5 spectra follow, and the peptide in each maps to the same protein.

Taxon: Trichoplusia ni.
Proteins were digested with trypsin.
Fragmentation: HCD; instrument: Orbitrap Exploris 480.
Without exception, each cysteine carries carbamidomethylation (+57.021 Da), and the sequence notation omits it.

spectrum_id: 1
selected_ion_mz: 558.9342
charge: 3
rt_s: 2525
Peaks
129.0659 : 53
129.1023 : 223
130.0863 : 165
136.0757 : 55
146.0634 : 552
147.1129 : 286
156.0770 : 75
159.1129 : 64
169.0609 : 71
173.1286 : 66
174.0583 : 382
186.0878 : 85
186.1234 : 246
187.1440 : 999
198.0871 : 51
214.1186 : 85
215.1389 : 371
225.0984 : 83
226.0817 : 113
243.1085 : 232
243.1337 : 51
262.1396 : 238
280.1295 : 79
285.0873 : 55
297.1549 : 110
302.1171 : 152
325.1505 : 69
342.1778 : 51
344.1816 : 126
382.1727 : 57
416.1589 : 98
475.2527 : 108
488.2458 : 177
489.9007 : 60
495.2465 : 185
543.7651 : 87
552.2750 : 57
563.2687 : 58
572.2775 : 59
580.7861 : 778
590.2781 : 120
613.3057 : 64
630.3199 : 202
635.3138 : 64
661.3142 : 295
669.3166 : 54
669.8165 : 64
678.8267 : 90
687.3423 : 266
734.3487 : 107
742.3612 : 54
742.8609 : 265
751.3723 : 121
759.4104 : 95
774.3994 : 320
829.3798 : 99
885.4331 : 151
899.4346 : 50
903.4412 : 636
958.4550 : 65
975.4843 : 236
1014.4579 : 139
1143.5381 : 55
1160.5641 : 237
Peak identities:
129.10  y1-H2O
130.09  y1-NH3
146.06  a1
147.11  y1
174.06  b1
186.09  int GQ
186.12  int NV-CO
214.12  int NV
243.11  int QN
262.14  y2
285.09  b2-NH3
302.12  b2
342.18  int QNV
416.16  b3
488.25  y8(2+)
543.77  y9-NH3(2+)
552.28  y9(2+)
572.28  y10-NH3(2+)
580.79  y10(2+)
630.32  y11(2+)
678.83  y12-NH3(2+)
687.34  y12(2+)
742.36  y13-H2O(2+)
742.86  y13-NH3(2+)
751.37  y13(2+)
759.41  y6
958.46  y8-NH3
975.48  y8
1143.54  y10-NH3
1160.56  y10
Leading candidate: [Acetyl]-MQNVGQSENRNIDK
Estimated confidence: confident, 99%
Other contenders: none close

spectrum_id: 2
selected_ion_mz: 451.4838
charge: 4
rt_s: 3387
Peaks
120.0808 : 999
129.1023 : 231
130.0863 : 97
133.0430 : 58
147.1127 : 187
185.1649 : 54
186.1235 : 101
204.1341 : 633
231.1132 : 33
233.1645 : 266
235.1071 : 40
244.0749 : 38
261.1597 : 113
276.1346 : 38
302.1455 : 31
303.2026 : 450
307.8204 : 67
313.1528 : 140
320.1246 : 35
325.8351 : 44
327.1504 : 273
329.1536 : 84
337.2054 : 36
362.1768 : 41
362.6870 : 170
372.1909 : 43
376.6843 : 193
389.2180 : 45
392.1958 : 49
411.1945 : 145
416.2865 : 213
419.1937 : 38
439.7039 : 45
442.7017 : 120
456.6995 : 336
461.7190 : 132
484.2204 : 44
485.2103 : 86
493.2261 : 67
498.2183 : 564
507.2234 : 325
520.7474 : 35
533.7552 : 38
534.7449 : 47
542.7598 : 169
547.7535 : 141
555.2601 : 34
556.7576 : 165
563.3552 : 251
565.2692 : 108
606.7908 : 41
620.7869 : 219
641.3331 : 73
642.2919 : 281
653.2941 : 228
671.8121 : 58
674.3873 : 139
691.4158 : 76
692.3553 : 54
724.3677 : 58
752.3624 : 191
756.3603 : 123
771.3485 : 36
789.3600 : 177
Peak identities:
120.08  F immonium
129.10  y1-H2O
130.09  y1-NH3
133.04  C(cam) immonium
147.11  y1
186.12  y2-H2O
204.13  y2
233.16  int FL-CO
261.16  int FL
276.13  int QF
303.20  y3
327.15  b6(2+)
376.68  b7(2+)
389.22  int QFL
416.29  y4
456.70  b8(2+)
507.22  b9(2+)
547.75  b10-H2O(2+)
556.76  b10(2+)
563.36  y5
620.79  b11(2+)
653.29  b6
674.39  y6-NH3
691.42  y6
724.37  a7
752.36  b7
Leading candidate: ACRAGHVCTVQFLVGK
Estimated confidence: confident, 99%
Other contenders: none close

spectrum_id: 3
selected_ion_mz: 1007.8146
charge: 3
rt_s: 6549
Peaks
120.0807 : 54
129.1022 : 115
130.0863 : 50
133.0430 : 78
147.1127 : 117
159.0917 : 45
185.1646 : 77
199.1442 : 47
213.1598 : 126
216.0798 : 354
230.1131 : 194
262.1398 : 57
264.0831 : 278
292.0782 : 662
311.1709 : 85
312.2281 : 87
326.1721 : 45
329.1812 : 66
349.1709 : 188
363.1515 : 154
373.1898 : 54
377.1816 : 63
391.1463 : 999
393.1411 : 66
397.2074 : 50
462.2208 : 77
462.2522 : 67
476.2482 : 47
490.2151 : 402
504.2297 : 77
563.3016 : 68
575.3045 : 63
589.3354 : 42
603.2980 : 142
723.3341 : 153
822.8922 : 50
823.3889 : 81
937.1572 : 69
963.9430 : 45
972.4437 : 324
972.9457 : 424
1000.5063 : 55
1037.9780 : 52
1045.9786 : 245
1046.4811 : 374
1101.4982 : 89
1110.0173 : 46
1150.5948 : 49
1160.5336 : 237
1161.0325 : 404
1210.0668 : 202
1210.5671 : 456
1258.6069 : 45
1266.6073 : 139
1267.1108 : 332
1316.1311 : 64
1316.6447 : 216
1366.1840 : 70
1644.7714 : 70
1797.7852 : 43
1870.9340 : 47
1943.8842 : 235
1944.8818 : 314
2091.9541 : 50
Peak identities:
120.08  F immonium
129.10  y1-H2O
130.09  y1-NH3
133.04  a1
147.11  y1
185.16  int VI-CO
199.14  int VV
213.16  int VI
230.11  int TQ
262.14  y2
264.08  a2
292.08  b2
311.17  int VTQ-H2O
312.23  int VVI
329.18  int VTQ
349.17  y3
363.15  a3
373.19  int QFP
377.18  int TQF
391.15  b3
462.22  a4
462.25  y4
476.25  int VTQF
490.22  b4
563.30  y5
575.30  a5
603.30  b5
723.33  y6
822.89  y13(2+)
823.39  y13(2+)+i
972.44  y16(2+)
972.95  y16(2+)+i
1045.98  y17(2+)
1046.48  y17(2+)+i
1101.50  y18-NH3(2+)
1110.02  y18(2+)
1160.53  y19(2+)
1161.03  y19(2+)+i
1210.07  y20(2+)
1210.57  y20(2+)+i
1266.61  y21(2+)
1267.11  y21(2+)+i
1316.13  y22(2+)
1644.77  y13
1943.88  y16
1944.88  y16+i
Leading candidate: CMVVIVTQFPSDQEMTRYICTISDK
Estimated confidence: confident, 99%
Other contenders: none close

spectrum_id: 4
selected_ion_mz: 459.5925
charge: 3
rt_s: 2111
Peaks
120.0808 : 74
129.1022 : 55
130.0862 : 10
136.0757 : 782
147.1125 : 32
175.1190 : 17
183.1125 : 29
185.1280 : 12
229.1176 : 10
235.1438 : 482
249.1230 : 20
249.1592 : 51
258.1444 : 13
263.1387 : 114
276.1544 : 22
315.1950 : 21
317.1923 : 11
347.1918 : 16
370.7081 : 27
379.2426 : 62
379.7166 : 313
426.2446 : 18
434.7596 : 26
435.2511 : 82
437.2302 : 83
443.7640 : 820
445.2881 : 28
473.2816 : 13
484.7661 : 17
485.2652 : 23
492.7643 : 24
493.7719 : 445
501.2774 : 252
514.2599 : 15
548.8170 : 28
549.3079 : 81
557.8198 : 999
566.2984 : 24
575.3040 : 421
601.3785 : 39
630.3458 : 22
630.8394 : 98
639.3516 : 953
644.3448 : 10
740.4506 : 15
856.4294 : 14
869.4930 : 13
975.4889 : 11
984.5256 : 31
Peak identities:
129.10  y1-H2O
130.09  y1-NH3
136.08  Y immonium
147.11  y1
229.12  int LD
235.14  a2
263.14  b2
379.24  y7(2+)
434.76  y8-H2O(2+)
435.25  y8-NH3(2+)
443.76  y8(2+)
445.29  y4
492.76  y9-NH3(2+)
501.28  y9(2+)
514.26  int LDER
548.82  y10-H2O(2+)
549.31  y10-NH3(2+)
557.82  y10(2+)
601.38  y6
630.35  y11-H2O(2+)
630.84  y11-NH3(2+)
639.35  y11(2+)
740.45  y7-NH3
869.49  y8-NH3
984.53  y9-NH3
Leading candidate: VYLDERGVAARK
Estimated confidence: confident, 99%
Other contenders: none close

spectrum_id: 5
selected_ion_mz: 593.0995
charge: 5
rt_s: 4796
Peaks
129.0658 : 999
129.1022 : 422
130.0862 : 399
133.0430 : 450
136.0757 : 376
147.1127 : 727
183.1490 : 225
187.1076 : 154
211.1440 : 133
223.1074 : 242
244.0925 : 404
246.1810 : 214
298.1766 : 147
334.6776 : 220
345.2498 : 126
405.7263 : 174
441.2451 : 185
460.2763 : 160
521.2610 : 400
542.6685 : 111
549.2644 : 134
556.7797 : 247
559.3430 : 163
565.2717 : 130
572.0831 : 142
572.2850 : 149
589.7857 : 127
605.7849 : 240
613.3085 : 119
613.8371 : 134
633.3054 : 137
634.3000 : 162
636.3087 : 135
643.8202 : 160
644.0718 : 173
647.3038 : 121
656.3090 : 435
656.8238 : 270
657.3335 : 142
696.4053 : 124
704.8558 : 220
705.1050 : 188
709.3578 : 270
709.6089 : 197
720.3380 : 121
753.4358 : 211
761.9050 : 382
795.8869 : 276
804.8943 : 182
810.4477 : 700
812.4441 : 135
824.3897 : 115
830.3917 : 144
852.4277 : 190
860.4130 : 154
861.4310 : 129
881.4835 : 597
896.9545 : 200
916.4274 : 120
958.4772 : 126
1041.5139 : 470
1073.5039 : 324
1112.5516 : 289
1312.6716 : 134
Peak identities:
129.07  b2
129.10  y1-H2O
130.09  y1-NH3
133.04  C(cam) immonium
147.11  y1
183.15  int PL-CO
211.14  int PL
244.09  b3
246.18  y2
298.18  int PLS
345.25  y3
405.73  y8(2+)
441.25  y9(2+)
460.28  y4
521.26  y10(2+)
556.78  y11(2+)
559.34  y5
613.31  b6
696.41  y6
720.34  b14(2+)
761.91  y15(2+)
810.45  y8
860.41  b17-NH3(2+)
881.48  y9
916.43  b9
958.48  y19-NH3(2+)
1041.51  y10
1112.55  y11
1312.67  y13
Leading candidate: GADVNRMTALGDHTPLSLACAGGHVDVVK
Estimated confidence: confident, 99%
Other contenders: none close

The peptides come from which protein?
Ankyrin repeat domain-containing protein 17 isoform X1 (LOC113496677, A0A7E5VUF2).